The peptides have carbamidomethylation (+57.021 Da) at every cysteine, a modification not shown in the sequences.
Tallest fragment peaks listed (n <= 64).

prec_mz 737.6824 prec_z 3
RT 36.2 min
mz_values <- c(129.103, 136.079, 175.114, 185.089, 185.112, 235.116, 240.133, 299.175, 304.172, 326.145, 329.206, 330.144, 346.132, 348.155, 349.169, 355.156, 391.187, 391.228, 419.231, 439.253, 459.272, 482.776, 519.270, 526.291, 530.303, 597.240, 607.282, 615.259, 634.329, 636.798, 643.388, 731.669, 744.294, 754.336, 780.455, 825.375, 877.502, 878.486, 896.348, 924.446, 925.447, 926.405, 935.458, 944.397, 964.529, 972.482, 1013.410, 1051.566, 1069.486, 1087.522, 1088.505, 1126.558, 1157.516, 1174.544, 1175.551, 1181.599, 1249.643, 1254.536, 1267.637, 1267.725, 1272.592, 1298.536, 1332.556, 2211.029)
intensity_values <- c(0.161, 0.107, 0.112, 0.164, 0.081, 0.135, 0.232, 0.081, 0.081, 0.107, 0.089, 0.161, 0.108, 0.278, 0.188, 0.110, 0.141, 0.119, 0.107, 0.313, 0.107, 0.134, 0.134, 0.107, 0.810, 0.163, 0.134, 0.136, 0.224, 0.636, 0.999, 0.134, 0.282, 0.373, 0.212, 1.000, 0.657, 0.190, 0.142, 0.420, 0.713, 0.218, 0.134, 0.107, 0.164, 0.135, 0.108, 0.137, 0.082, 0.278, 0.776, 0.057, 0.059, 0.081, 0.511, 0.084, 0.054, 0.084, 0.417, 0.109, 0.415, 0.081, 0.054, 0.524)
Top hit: (pyro)-QMEKDETVSESSPHIANIGR, fairly high, 90%
Mods: cyclisation to pyroglutamate on the N-terminus
Formula: C91H147N27O35S
Precursor mass error: -0.9 ppm
Matched intensity: 39%
Bond coverage: 9 of 19
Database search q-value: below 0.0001
Precursor neutral mass: 2210.025 Da
Peak labels:
459.272	y4
530.303	y5
643.388	y6
780.455	y7
877.502	y8
439.253	y8²⁺
964.529	y9
482.776	y9²⁺
1051.566	y10
526.291	y10²⁺
1267.637	y12
634.329	y12²⁺
744.294	b6
944.397	b8
1249.643	y12-H2O
597.240	b5-H2O
926.405	b8-H2O
1013.410	b9-H2O
615.259	b11-H2O²⁺
731.669	parent-H2O³⁺
2211.029	parent
Another precursor seems to contribute: TTPSYVAFTDSER/2 at m/z 737.35, with y6 754.336, y7 825.375, y8 924.446, y10 1174.544

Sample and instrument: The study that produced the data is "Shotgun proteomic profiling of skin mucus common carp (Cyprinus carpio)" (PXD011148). Organism: Cyprinus carpio. Conditions of this sample: material: skin mucus; treatment: non-exposed control; group: non-exposed control. Proteins were digested with trypsin. Data were collected on TripleTOF 5600.